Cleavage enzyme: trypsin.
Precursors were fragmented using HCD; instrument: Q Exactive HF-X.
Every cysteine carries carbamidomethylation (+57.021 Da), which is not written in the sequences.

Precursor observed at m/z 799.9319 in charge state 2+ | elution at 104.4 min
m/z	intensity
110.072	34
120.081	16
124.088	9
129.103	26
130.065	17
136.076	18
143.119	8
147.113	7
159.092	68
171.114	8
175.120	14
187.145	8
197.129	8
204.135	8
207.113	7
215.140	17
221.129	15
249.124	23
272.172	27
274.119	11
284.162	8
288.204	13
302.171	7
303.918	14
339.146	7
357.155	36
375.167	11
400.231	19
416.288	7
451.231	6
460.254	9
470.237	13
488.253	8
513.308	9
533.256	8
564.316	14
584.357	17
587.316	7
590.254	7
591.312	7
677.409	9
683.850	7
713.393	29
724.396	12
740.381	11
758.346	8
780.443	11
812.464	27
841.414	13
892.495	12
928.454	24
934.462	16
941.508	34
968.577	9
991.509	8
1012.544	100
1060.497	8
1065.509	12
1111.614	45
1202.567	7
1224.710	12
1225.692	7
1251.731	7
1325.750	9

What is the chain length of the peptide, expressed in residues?
The peptide has 14 residues.

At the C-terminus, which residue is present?
Residue: arginine (R).

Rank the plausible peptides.
WSTLVAEVEALQPR
How sure: near certain

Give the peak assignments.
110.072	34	n/a
120.081	16	n/a
124.088	9	n/a
129.103	26	n/a
130.065	17	n/a
136.076	18	n/a
143.119	8	internal VA-CO
147.113	7	n/a
159.092	68	imm(W)
171.114	8	internal VA
175.120	14	y1
187.145	8	internal TL-CO
197.129	8	internal TL-H2O
204.135	8	n/a
207.113	7	n/a
215.140	17	internal TL
221.129	15	n/a
249.124	23	n/a
272.172	27	y2
274.119	11	b2
284.162	8	internal STL-H2O
288.204	13	n/a
302.171	7	internal STL
303.918	14	n/a
339.146	7	n/a
357.155	36	b3-H2O
375.167	11	b3
400.231	19	y3
416.288	7	n/a
451.231	6	n/a
460.254	9	a4
470.237	13	b4-H2O
488.253	8	b4
513.308	9	y4
533.256	8	n/a
564.316	14	n/a
584.357	17	y5
587.316	7	b5
590.254	7	n/a
591.312	7	n/a
677.409	9	n/a
683.850	7	n/a
713.393	29	y6
724.396	12	n/a
740.381	11	n/a
758.346	8	n/a
780.443	11	n/a
812.464	27	y7
841.414	13	n/a
892.495	12	n/a
928.454	24	n/a
934.462	16	n/a
941.508	34	y8
968.577	9	n/a
991.509	8	n/a
1012.544	100	y9
1060.497	8	n/a
1065.509	12	n/a
1111.614	45	y10
1202.567	7	n/a
1224.710	12	y11
1225.692	7	n/a
1251.731	7	n/a
1325.750	9	y12

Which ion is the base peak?
The peak at m/z 1012.544 is the ion y9, which here means the last 9 residues (AEVEALQPR), charge 1+.

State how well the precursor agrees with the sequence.
The calculated m/z equals 799.9305; accordingly, the error equals +1.8 ppm.

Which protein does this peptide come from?
Utrophin (Utrn, E9Q6R7), residues 2065 to 2078.

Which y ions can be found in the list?
y1, y2, y3, y4, y5, y6, y7, y8, y9, y10, y11 and y12.